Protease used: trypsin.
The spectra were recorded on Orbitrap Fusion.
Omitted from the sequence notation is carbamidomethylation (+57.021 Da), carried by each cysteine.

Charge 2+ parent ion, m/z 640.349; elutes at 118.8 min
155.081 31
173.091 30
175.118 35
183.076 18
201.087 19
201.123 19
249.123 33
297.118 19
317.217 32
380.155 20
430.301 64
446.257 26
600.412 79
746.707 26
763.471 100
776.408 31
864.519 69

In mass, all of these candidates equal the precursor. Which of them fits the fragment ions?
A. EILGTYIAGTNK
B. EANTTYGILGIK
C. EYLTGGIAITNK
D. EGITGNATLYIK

Option B.

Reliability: firm
Peak annotations: y7 = 763.471 | y6 = 600.412 | y8 = 864.519 | y4 = 430.301 | y3 = 317.217 | a2 = 173.091 | b2 = 201.087 | b3-H2O = 297.118 | b2-H2O = 183.076